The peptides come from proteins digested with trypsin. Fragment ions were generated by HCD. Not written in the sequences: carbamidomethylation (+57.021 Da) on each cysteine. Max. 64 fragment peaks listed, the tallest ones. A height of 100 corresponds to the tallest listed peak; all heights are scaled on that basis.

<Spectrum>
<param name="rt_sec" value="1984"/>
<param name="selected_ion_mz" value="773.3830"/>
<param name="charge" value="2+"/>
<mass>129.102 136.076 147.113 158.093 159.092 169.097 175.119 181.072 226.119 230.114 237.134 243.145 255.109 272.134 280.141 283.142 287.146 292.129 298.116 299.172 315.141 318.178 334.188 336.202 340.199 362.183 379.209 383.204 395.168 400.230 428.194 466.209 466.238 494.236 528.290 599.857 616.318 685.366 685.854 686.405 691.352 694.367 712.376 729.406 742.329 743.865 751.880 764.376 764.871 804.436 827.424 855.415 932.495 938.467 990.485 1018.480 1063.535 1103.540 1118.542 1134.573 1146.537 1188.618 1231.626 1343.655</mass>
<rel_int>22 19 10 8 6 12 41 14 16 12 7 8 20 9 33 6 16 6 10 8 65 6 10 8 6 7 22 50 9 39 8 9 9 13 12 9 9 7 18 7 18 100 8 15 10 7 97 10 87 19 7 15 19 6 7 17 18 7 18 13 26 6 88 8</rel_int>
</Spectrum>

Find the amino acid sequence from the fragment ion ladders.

Precursor at m/z 773.3830 and 2+, hence neutral mass 1544.751 Da.

The y series goes from the C-terminus, and its starting value is water plus a proton (19.018):
y1 175.119: +156.101 = R
y? 400.230: +225.111 = a gap, perhaps P + Q
y? 528.290: +128.060 = Q
y? 691.352: +163.062 = Y
y? 804.436: +113.084 = L/I
y? 932.495: +128.059 = Q
y? 1063.535: +131.040 = M
y? 1134.573: +71.038 = A
y? 1231.626: +97.053 = P
MH+ minus the last y ion: 314.13 = a gap, perhaps Q + W

We read the b series from the N-terminus, starting from a proton (1.007):
b2 315.141: +314.134 = a gap, perhaps Q + W
b? 742.329: +427.188 = a gap, left open
b? 855.415: +113.086 = L/I
b? 1018.480: +163.065 = Y
b? 1146.537: +128.057 = Q

So far the sequence reads [gap 314.134]PAMQLYQ[gap 225.111]R, with masses in place of the unread parts. Any L could be I.

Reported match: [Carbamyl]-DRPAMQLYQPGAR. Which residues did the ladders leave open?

[Carbamyl]-DR accounts for the 314.134 gap (calc. 314.134).
PGA accounts for the 225.111 gap (calc. 225.111).
Total: 1544.752 Da calculated, 1544.751 Da from the precursor.

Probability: 99%
Annotated peaks:
175.119,y(1) +R
400.230,y(4) +PGA
528.290,y(5) +Q
691.352,y(6) +Y
804.436,y(7) +L
932.495,y(8) +Q
1063.535,y(9) +M
1134.573,y(10) +A
1231.626,y(11) +P
616.318,y(11)^2
694.367,y(12)^2 +R
315.141,b(2) +[Carbamyl]-DR
742.329,b(6)
855.415,b(7) +L
1018.480,b(8) +Y
1146.537,b(9) +Q
158.093,y(1)-NH3
383.204,y(4)-NH3
685.854,y(12)-NH3^2
298.116,b(2)-NH3
395.168,b(3)-NH3
466.209,b(4)-NH3
287.146,a(2)
827.424,a(7)
990.485,a(8)
1118.542,a(9)
764.376,p-H2O^2
764.871,p-NH3^2
169.097,int(PA)
226.119,int(QP)
283.142,int(QPG)
292.129,int(YQ)
428.194,int(PAMQ)
136.076,immonium Y